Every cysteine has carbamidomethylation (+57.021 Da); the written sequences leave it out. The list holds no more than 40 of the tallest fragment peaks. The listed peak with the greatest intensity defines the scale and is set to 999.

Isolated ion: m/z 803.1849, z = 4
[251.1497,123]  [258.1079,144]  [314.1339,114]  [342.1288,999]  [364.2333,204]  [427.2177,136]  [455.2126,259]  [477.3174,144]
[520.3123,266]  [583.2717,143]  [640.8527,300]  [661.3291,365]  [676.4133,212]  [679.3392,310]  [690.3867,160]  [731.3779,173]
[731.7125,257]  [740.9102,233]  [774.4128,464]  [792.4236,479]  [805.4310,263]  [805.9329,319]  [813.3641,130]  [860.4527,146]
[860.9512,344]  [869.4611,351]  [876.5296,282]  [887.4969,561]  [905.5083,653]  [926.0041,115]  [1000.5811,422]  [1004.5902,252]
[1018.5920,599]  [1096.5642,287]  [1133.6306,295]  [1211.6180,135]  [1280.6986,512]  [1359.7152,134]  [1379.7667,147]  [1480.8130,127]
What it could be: {"EADIIHILIPDEIQETVFEQSIRPYLK": 0.99}
PTMs: none | Chemical formula: C147H233N35O45 | Calculated mass: 3208.7020 Da | Mass error: +2.6 ppm | Share of listed intensity explained: 96% | Cleavages seen: 15 of 26 | Protein's organism: Methanothermobacter thermautotrophicus | Neutral mass: 3208.710 Da
Annotation:
m/z 342.1288: internal PDE
m/z 905.5083: b8
m/z 1018.5920: b9
m/z 887.4969: b8-H2O
m/z 1280.6986: y10
m/z 792.4236: b7
m/z 774.4128: b7-H2O
m/z 1000.5811: b9-H2O
m/z 661.3291: b6-H2O
m/z 869.4611: y14^2
m/z 860.9512: y14-NH3^2
m/z 805.9329: y13^2 13C
m/z 679.3392: b6
m/z 640.8527: y10^2
m/z 1133.6306: y9
m/z 1096.5642: y18^2
m/z 876.5296: y7
m/z 520.3123: y4
m/z 805.4310: y13^2
m/z 455.2126: internal IPDE
m/z 731.7125: y18^3 13C
m/z 1004.5902: y8
m/z 740.9102: y12^2
m/z 676.4133: y5
m/z 364.2333: internal IIH
m/z 731.3779: y18^3
m/z 690.3867: y11^2
m/z 1379.7667: y11
m/z 860.4527: y14-H2O^2
m/z 258.1079: internal QE
m/z 477.3174: internal IIHI
m/z 583.2717: internal PDEIQ
m/z 1359.7152: b12
m/z 1480.8130: y12
m/z 251.1497: internal IH
m/z 926.0041: y15^2

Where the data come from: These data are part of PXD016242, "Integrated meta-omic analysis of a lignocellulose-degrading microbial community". Digestion enzyme: trypsin. The instrument in this experiment was Q Exactive; ions were fragmented by HCD.